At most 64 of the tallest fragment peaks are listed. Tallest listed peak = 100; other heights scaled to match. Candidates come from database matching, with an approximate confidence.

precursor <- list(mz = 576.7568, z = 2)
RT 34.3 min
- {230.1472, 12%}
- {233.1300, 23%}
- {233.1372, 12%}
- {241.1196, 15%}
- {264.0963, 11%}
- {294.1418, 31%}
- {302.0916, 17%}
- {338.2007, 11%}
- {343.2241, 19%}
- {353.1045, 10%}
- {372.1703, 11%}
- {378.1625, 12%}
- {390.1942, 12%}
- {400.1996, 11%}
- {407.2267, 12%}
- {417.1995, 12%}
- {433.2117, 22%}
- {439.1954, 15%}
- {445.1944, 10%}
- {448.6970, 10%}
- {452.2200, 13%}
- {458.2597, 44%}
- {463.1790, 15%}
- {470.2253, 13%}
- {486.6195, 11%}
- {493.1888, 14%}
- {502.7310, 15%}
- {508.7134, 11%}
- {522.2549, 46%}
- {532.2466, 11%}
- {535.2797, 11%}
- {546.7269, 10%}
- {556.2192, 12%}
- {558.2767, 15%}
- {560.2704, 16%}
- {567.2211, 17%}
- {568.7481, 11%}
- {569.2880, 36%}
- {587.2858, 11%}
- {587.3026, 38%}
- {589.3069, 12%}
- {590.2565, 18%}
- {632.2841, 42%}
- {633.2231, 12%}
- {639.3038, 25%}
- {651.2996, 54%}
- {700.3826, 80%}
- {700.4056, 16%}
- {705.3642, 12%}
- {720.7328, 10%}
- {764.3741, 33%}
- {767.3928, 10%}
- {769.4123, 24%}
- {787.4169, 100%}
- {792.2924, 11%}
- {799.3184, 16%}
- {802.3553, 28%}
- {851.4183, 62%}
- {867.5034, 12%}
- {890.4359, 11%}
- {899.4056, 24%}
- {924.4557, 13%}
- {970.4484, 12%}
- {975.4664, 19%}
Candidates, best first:
- DGESLEDLM[Oxidation]K (99%)
Elemental formula: C46H77N11O21S; Calculated mass: 1151.5016 Da; Precursor mass error: -2.2 ppm; Intensity explained: 41%; Bonds covered: 6 of 9; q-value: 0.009; Observed mass: 1151.499 Da
Assigned peaks:
- 230.1472: y2-CH4SO
- 294.1418: y2
- 302.0916: b3
- 407.2267: y3
- 417.1995: y7-H2O++
- 458.2597: y4-CH4SO
- 522.2549: y4
- 587.3026: y5-CH4SO
- 651.2996: y5
- 700.3826: y6-CH4SO
- 764.3741: y6
- 787.4169: y7-CH4SO
- 851.4183: y7

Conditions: Proteins were cut into peptides with trypsin. Which instrument? timsTOF Pro.